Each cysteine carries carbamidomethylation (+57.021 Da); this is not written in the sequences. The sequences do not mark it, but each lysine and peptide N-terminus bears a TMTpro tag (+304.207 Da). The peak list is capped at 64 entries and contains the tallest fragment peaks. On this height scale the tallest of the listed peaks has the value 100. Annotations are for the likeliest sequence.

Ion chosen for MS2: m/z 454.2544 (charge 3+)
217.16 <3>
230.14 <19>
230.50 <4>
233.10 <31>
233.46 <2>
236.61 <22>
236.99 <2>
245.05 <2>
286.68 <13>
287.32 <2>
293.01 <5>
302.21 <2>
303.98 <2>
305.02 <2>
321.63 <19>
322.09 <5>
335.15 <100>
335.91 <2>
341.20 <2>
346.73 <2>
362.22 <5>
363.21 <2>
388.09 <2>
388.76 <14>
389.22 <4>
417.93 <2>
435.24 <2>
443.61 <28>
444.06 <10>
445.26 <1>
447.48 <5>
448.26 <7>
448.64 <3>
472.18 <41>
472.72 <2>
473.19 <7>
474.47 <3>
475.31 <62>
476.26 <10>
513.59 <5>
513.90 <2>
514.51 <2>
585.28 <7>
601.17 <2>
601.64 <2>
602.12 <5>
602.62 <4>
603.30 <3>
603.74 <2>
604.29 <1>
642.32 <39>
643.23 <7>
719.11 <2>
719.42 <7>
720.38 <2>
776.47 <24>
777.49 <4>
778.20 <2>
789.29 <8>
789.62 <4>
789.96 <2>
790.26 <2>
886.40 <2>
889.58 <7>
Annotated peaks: 335.15 y2, 472.18 y3, 236.61 y3^2+, 585.28 y4, 642.32 y5, 321.63 y5^2+, 789.29 y6, 886.40 y7, 443.61 y7^2+, 362.22 b1, 475.31 b2, 286.68 b3^2+, 719.42 b4, 776.47 b5, 388.76 b5^2+, 889.58 b6, 513.90 b7^2+, 363.21 b1 isotope, 476.26 b2 isotope, 643.23 y5 isotope, 720.38 b4 isotope, 777.49 b5 isotope
Assignment: GLPFGIHCR - 99%
Chemical formula: C55[13C]7H98N16[15N]2O14S
Measured neutral mass: 1359.741 Da
Order not shown by the fragments: C8-R9

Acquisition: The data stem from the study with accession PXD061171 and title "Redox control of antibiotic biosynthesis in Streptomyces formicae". Source organism: Streptomyces formicae. Experimental condition: material: whole-cell biomass; medium: SFM agar; time: 5 days growth. The proteins underwent trypsin digestion. The mass spectrometer used was Orbitrap Eclipse, with CID as the fragmentation method. Expect fragment mass errors of up to 0.5 m/z.